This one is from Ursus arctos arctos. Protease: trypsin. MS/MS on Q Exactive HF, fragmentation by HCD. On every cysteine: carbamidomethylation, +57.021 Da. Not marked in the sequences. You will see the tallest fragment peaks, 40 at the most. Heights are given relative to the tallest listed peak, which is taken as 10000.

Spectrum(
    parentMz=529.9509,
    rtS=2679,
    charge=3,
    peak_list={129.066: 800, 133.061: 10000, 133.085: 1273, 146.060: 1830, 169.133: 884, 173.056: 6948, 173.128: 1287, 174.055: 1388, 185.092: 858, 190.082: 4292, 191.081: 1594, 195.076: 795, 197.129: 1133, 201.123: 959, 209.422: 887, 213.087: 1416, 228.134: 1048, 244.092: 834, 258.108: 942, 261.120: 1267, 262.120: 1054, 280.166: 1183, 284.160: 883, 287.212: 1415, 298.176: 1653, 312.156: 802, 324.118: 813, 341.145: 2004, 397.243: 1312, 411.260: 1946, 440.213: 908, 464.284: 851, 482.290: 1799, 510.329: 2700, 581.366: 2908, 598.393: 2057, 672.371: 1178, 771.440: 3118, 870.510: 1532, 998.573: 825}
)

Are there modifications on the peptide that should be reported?
Yes, it is modified: oxidation to kynurenine on W7.

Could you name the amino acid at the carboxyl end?
Asparagine [N].

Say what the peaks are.
133.061: y1 +N | 190.082: y2 +G | 261.120: y3 +A | 197.129: b2 +VP | 284.160: b3 +S | 397.243: b4 +I | 510.329: b5 +L | 581.366: b6 +A | 771.440: b7 +W[+3.9949] | 870.510: b8 +V | 998.573: b9 +Q | 173.056: y2-NH3 | 244.092: y3-NH3 | 169.133: a2 | 129.066: internal AG | 173.128: internal SI-CO | 185.092: internal PS | 201.123: internal SI | 228.134: internal VQ | 258.108: internal QE | 262.120: internal AW[+3.9949] | 280.166: internal PSI-H2O | 298.176: internal PSI | 411.260: internal PSIL | 672.371: internal PSILAW[+3.9949]

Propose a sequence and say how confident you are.
VPSILAW[+3.9949]VQETVAGN
Match confidence: fairly high

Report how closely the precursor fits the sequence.
The calculated m/z comes out at 529.9508, for an error of +0.3 ppm.

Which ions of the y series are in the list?
y1, y2 and y3.

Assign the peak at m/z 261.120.
mz=261.120; ion=y3; description=the last 3 residues (AGN), charge 1+

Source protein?
Haptoglobin (A0A452S2W8, Ursus americanus), residues 332 to 346 (shared; other genes: 1).